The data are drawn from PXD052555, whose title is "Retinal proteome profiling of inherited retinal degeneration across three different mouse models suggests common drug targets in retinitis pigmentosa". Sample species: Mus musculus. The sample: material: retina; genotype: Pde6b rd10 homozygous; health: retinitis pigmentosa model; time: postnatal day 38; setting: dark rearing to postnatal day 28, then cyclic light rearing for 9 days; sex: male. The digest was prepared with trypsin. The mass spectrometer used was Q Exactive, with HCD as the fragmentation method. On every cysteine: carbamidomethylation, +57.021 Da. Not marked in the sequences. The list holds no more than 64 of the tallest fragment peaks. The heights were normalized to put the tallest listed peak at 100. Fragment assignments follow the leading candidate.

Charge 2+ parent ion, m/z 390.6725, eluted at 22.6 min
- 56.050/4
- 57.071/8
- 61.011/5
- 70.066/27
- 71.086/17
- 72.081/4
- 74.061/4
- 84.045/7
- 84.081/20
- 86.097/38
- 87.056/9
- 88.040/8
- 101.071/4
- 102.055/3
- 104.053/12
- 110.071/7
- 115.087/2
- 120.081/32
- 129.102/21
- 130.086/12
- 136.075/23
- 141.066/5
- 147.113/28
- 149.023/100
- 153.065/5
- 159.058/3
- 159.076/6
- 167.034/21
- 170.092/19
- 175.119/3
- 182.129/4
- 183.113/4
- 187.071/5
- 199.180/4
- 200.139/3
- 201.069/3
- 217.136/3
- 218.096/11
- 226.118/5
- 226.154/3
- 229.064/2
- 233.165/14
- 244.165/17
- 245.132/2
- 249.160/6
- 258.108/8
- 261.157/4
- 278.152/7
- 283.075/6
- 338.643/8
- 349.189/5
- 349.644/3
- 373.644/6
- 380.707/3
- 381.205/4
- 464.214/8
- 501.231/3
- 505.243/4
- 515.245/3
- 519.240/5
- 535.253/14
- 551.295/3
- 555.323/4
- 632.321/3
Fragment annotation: 147.113: y1 | 278.152: y2 | 349.189: y3 | 464.214: y4 | 535.253: y5 | 129.102: y1-H2O | 130.086: y1-NH3 | 229.064: b2-NH3 | 87.056: a1 | 218.096: a2 | 84.081: K-NH3 immonium | 88.040: D immonium | 104.053: M immonium
Hits:
1) NMADAMK (secure)
Theoretical neutral mass: 779.3306 Da | Mass error: -0.2 ppm | Share of listed intensity explained: 25% | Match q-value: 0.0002 | Source protein: ATP-citrate synthase (Acly, Q91V92) | Location: 545-551 | Order not fixed by the main ion series: N1-M2